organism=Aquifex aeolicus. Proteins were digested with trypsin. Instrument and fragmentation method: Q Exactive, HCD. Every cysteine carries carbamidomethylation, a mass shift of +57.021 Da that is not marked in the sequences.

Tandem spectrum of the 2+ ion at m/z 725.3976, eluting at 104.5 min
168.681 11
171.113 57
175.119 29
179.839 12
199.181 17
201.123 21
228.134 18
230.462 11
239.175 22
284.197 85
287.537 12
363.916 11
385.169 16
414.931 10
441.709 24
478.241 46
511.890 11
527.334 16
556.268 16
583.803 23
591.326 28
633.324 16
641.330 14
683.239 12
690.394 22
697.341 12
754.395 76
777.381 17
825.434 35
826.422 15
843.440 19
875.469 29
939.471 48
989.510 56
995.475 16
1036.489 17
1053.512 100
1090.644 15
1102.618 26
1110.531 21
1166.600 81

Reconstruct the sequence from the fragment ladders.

Precursor at m/z 725.3976 and 2+, hence neutral mass 1448.781 Da.

y ladder, read from the C-terminal end, beginning with water plus a proton (19.018):
y1 175.119: +156.101 = R
y? 478.241: +303.122 = a gap that may be M(+15.99) + R (this step gives no order)
y? 591.326: +113.085 = L/I
y? 754.395: +163.069 = Y
y? 825.434: +71.039 = A
y? 939.471: +114.037 = N
y? 1053.512: +114.041 = N
y? 1166.600: +113.088 = L/I
Between the last y ion and the whole peptide (MH+): 283.19 = unidentified residues

b ions read from the N-terminal end; the starting point is a proton (1.007):
b2 171.113: +170.106 = a gap that may be A + V, or G + L/I (this step gives no order)
b3 284.197: +113.084 = L/I

Putting the steps together: [gap 170.106]LLNNAYL[gap 303.122]R. This is not a full sequence. Read L as L or I.

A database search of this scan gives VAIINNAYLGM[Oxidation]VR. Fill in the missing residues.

170.106: VA, 170.106 by calculation
303.122: GM[Oxidation]V, 303.125 by calculation
Its calculated mass is 1448.781 Da, and the precursor gives 1448.781.

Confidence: 99%
Interpreted peaks:
171.11,b2
175.12,y1
228.13,IN internal
284.20,b3
478.24,y4
527.33,y5-CH4SO
583.80,y10^2+
591.33,y5
690.39,y6-CH4SO
754.40,y6
825.43,y7
875.47,y8-CH4SO
939.47,y8
989.51,y9-CH4SO
1036.49,y9-NH3
1053.51,y9
1166.60,y10